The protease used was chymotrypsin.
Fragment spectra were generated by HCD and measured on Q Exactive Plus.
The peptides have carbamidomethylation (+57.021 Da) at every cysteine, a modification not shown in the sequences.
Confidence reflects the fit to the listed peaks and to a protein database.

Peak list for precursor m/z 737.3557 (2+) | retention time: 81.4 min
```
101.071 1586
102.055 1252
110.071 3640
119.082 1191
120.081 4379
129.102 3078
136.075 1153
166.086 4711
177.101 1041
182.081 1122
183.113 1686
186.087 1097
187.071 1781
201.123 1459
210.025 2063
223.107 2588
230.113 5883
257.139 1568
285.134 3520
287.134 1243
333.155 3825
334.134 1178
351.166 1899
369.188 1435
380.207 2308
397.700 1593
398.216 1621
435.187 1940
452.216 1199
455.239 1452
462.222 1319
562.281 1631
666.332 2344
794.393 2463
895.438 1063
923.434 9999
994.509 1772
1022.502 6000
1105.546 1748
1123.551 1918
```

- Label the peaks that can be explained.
  101.071 → imm Q
102.055 → imm E
110.071 → imm H
120.081 → imm F
166.086 → y1
183.113 → internal VT-H2O
186.087 → internal NA
187.071 → internal GE
201.123 → internal VT
223.107 → y2
230.113 → internal TQ
257.139 → a2
285.134 → b2
287.134 → internal TQG
333.155 → y3-H2O
351.166 → y3
369.188 → b7(2+)
380.207 → b3-H2O
397.700 → b8(2+)
398.216 → b3
435.187 → y4-NH3
452.216 → y4
455.239 → b4
462.222 → b9(2+)
562.281 → b11(2+)
666.332 → b6
794.393 → b8
895.438 → a9
923.434 → b9
994.509 → a10
1022.502 → b10
1105.546 → b11-H2O
1123.551 → b11

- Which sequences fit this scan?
  HFLGPNAGEVTQGF
Probability correct: 99%

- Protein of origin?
  Thioredoxin reductase 2, mitochondrial (TXNRD2, Q9NNW7), residues 464 to 477.

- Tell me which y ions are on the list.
  y1, y2, y3 and y4.

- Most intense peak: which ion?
  The peak at m/z 923.434 belongs to b9, i.e. the first 9 residues (HFLGPNAGE), charge 1+.